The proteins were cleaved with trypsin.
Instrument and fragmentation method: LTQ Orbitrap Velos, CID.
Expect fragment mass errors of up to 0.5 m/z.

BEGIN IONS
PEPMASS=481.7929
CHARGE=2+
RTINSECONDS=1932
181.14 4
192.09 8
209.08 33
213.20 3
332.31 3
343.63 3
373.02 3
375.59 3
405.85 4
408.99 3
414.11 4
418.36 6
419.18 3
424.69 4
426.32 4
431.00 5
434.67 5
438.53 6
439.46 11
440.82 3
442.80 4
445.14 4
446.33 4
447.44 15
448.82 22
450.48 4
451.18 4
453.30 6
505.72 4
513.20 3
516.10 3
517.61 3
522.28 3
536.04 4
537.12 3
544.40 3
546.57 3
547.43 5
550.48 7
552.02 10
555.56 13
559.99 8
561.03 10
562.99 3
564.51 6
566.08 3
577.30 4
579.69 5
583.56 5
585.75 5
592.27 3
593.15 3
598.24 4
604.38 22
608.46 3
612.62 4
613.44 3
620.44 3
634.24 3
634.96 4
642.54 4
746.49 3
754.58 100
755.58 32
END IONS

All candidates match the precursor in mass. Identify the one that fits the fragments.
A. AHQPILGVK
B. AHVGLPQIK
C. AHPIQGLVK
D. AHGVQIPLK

C, i.e. AHPIQGLVK.

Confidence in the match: confident, 98%
Fragment matches: 544.40 [y5], 754.58 [y7], 209.08 [b2], 547.43 [b5], 604.38 [b6], 192.09 [b2-17], 181.14 [a2], 755.58 [y7 isotope]